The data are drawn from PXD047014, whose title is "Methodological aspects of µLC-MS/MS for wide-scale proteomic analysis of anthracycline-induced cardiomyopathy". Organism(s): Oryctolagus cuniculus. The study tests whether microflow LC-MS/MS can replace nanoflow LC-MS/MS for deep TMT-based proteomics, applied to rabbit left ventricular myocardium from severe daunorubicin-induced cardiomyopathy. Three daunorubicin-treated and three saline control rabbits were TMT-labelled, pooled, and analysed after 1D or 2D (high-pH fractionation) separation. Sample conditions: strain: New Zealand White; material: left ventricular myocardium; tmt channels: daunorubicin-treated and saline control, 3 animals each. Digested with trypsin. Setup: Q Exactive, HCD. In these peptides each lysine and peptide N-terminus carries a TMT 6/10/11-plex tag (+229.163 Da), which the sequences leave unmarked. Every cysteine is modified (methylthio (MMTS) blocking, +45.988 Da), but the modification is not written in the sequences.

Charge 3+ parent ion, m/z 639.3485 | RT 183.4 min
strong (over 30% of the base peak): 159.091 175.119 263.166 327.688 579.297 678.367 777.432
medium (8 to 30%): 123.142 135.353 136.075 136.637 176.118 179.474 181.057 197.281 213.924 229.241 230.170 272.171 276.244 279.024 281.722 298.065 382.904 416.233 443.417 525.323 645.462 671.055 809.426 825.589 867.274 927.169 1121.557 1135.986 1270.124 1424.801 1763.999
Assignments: y1 at 175.119; y2 at 272.171; y4 at 525.323; y4 2+ at 263.166; y5 2+ at 327.688; b2 at 416.233; b3 at 579.297; b4 at 678.367; b5 at 777.432; imm Y at 136.075; imm W at 159.091; whole tag at 230.170
Candidate sequences:
  DAYVVLAWDEPRPR - 99%
Modified residues: only the fixed ones; Formula: C85[13C]4H135N22[15N]O24; Precursor error: +4.3 ppm; Bond coverage: 8 of 13; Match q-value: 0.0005; From protein: Myomesin-3 (MYOM3, G1SRL1); Location: 515-528; Protein's organism: Oryctolagus cuniculus; Precursor neutral mass: 1915.024 Da; Residues whose order the peaks leave open: D1-A2, L6-D9, P11-R12